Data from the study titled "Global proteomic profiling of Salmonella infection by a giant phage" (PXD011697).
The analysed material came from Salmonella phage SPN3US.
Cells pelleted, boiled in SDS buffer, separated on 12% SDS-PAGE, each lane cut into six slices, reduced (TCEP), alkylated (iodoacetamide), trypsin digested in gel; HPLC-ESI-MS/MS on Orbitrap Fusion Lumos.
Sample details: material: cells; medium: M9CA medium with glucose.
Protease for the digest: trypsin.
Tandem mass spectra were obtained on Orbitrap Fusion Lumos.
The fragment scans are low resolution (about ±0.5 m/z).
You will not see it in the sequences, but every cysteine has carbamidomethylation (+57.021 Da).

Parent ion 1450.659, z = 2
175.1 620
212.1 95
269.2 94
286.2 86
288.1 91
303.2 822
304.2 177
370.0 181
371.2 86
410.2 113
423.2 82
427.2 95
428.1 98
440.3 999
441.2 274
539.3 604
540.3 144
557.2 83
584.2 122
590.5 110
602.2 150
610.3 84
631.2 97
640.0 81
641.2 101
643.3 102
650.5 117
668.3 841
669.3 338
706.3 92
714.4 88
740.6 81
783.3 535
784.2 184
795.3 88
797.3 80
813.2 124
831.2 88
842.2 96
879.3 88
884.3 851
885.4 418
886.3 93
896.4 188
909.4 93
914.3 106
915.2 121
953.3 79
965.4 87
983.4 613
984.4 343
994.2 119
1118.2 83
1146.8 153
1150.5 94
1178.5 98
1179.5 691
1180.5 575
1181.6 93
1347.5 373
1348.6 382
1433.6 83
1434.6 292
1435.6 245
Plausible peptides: {"VGN[Deamidated]GDTGPNTGGM[Oxidation]GAYSPAPVVTDEVHQR": 0.40}
Identified fragments: 440.3 y3, 884.3 y7, 668.3 y5, 303.2 y2, 1179.5 y10, 175.1 y1, 983.4 y8, 539.3 y4, 1180.5 y10 M+1, 783.3 y6, 885.4 y7 M+1, 1348.6 y12 M+1, 1347.5 y12, 984.4 y8 M+1, 669.3 y5 M+1, 1434.6 y13, 441.2 y3 M+1, 1435.6 y13 M+1, 896.4 b10-H2O, 784.2 y6 M+1, 602.2 b7, 540.3 y4 M+1, 813.2 b9, 584.2 b7-H2O, 994.2 y19++, 914.3 b10, 1178.5 y23++, 427.2 b5-NH3, 795.3 b9-H2O, 965.4 y18++ or y8-H2O, 286.2 y2-NH3, 423.2 y3-NH3, 953.3 b11-H2O